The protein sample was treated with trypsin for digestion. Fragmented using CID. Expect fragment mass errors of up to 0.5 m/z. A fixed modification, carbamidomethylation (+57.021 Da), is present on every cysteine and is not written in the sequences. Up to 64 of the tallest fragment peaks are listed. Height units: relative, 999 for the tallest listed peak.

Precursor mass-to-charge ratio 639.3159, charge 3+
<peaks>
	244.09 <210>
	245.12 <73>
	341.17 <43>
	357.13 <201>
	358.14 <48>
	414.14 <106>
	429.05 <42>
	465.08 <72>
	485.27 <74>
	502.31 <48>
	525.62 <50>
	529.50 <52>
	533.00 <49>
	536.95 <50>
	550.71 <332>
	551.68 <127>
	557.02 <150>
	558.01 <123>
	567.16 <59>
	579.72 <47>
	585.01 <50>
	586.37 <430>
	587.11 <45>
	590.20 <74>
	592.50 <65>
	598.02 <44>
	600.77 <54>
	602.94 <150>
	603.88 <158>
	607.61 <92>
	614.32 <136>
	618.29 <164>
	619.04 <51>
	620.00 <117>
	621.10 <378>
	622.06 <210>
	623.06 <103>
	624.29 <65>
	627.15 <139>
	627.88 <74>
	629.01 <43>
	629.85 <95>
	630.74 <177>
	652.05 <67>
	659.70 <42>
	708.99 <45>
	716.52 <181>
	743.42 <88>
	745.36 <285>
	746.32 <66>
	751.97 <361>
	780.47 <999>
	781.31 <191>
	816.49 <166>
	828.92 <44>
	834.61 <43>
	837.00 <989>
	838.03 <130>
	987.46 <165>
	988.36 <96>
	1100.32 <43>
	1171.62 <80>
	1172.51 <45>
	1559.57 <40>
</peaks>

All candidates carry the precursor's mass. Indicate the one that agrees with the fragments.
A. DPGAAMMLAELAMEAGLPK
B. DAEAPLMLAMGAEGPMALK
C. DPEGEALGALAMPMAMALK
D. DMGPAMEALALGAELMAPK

Final answer: A, DPGAAMMLAELAMEAGLPK.

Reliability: confident
Fragment annotation: b16++ at 780.47; b17++ at 837.00; b12++ at 586.37; b15++ at 751.97; b11++ at 550.71; y7 at 745.36; y2 at 244.09; y3 at 357.13; b14++ at 716.52; y8 at 816.49; b10 at 987.46; y6 at 614.32; y4 at 414.14; b10 isotope at 988.36; b12 at 1171.62; y5 at 485.27; b13++ at 652.05; y7 isotope at 746.32; y3 isotope at 358.14; b12 isotope at 1172.51; b11 at 1100.32; b4 at 341.17; b16 at 1559.57